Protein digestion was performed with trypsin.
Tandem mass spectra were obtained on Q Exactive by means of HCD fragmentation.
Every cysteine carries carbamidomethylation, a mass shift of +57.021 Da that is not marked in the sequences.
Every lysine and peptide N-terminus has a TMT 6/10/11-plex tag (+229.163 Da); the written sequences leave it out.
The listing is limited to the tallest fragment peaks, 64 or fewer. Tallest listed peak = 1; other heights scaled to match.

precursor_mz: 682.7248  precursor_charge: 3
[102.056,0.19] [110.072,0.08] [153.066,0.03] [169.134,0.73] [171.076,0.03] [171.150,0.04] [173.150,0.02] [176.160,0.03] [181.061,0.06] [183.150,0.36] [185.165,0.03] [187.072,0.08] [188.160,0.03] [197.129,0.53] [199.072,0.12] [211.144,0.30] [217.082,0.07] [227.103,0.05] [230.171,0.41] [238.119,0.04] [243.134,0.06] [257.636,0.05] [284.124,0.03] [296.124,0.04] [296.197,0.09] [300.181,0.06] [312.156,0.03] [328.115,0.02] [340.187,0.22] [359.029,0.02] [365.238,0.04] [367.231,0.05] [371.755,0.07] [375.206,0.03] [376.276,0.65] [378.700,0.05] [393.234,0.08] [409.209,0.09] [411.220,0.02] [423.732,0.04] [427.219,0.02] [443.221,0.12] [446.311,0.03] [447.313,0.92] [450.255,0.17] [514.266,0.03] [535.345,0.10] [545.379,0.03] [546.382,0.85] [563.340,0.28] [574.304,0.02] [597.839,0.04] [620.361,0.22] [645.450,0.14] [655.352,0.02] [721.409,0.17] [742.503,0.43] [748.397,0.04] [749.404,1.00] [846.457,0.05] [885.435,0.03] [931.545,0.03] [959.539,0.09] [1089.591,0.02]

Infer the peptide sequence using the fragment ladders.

Converting the precursor at m/z 682.7248 (3+) to neutral mass gives 2045.153 Da.

Starting from water plus a proton (19.018), the y series reads from the C-terminus:
y1 376.276: +357.258 = K(+229.16)
y2 447.313: +71.037 = A
y3 546.382: +99.069 = V
y4 645.450: +99.068 = V
y5 742.503: +97.053 = P
Gap between the last y ion and the whole peptide (MH+): 1303.66 = an open gap

The b ions, taken from the N-terminus, build up from a proton (1.007):
b1 393.234: +392.227 = Y with the terminal +229.16
b2 450.255: +57.021 = G
b3 563.340: +113.085 = L/I
b4 620.361: +57.021 = G
b5 749.404: +129.043 = E
b6 846.457: +97.053 = P
b7 959.539: +113.082 = L/I

Joining the ladders at b 959.539 and y 742.503: 345.13 = an open gap

So far the sequence reads YGLGEPL<345.13>PVVAK, with masses in place of the unread parts. Mass does not tell L from I, so L stands for either.

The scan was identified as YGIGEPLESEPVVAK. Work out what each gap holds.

ESE accounts for the 345.13 gap (calc. 345.117).
Calculated mass 2045.145 Da; observed 2045.153 Da.

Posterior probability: 99%
Explained peaks: 376.28 = y1; 447.31 = y2; 546.38 = y3; 645.45 = y4; 742.50 = y5; 371.76 = y5^2; 393.23 = b1; 450.26 = b2; 563.34 = b3; 620.36 = b4; 749.40 = b5; 846.46 = b6; 959.54 = b7; 365.24 = a1; 535.35 = a3; 721.41 = a5; 931.55 = a7; 169.13 = PV-CO internal; 183.15 = PL-CO internal; 187.07 = GE internal; 197.13 = PV internal; 199.07 = ES-H2O internal; 211.14 = PL internal; 217.08 = ES internal; 227.10 = EP internal; 243.13 = LE internal; 284.12 = GEP internal; 296.20 = PVV internal; 340.19 = EPL internal; 427.22 = PLES internal; 102.06 = imm(E); 230.17 = tag ion